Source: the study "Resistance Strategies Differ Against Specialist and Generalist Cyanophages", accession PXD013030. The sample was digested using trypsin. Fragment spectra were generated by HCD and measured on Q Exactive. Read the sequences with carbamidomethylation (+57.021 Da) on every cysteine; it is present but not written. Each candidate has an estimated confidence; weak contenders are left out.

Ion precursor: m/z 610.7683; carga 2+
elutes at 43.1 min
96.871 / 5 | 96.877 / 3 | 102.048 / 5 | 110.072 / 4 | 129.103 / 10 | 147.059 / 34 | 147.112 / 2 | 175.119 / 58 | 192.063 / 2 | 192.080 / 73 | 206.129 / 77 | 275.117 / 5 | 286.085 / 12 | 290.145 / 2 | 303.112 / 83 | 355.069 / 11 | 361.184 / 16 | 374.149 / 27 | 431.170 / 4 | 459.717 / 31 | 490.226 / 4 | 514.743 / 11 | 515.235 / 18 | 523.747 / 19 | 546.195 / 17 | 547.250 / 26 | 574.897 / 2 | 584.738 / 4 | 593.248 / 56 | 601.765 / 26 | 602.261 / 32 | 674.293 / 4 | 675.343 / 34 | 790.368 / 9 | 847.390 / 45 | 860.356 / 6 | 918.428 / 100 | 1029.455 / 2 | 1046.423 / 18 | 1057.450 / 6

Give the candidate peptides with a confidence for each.
1. [Carbamyl]-MQAGDKGEADR (confidence 0.85)

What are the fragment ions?
147.059,a(1)+
175.119,y(1)+
275.117,a(2)+
286.085,b(2)-NH3+
290.145,y(2)+
303.112,b(2)+
361.184,y(3)+
374.149,b(3)+
431.170,b(4)+
459.717,y(9)++
490.226,y(4)+
514.743,y(10)-H2O++
515.235,y(10)-NH3++
523.747,y(10)++
546.195,b(5)+
547.250,y(5)+
601.765,prec-H2O++
602.261,prec-NH3++
674.293,b(6)+
675.343,y(6)+
790.368,y(7)+
847.390,y(8)+
860.356,b(8)+
918.428,y(9)+
1029.455,y(10)-NH3+
1046.423,b(10)+

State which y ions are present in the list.
y1, y2, y3, y4, y5, y6, y7, y8, y9 and y10.

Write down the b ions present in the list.
b2, b3, b4, b5, b6, b8 and b10.

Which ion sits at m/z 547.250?
The peak at m/z 547.250 is y(5)+: the last 5 residues (GEADR), charge 1+.

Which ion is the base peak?
mz=918.428; ion=y(9)+; description=the last 9 residues (AGDKGEADR), charge 1+